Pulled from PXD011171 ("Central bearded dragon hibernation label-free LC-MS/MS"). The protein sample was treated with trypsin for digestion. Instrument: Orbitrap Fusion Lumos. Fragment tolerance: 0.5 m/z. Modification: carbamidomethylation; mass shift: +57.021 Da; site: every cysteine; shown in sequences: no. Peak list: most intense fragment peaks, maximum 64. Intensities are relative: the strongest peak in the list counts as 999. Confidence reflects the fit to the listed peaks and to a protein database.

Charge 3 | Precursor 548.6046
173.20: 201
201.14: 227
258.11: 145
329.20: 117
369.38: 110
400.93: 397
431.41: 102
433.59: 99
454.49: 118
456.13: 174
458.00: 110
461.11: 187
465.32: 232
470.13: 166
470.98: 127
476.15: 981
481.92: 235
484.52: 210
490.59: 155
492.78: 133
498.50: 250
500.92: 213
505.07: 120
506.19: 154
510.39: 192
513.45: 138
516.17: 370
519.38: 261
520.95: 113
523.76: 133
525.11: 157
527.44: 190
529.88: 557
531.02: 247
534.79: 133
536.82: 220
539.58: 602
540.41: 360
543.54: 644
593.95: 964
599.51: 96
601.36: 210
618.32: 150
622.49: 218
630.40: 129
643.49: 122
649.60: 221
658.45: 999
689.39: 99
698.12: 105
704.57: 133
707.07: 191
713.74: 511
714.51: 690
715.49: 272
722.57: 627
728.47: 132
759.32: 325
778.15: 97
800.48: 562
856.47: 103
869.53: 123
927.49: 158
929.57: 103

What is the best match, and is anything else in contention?
AEQEGAEEPSGKAKGR
Certainty: secure

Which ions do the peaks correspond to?
  431.41 y4
  800.48 y8
  400.93 y8^2
  929.57 y9
  465.32 y9^2
  529.88 y10^2
  593.95 y12^2
  658.45 y13^2
  722.57 y14^2
  201.14 b2
  329.20 b3
  543.54 b11^2
  707.07 b14^2
  173.20 a2

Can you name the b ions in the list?
b2, b3, b11 and b14.

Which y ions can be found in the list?
y4, y8, y9, y10, y12, y13 and y14.

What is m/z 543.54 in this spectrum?
Peak at m/z 543.54, assigned b11^2: the first 11 residues (AEQEGAEEPSG), charge 2+.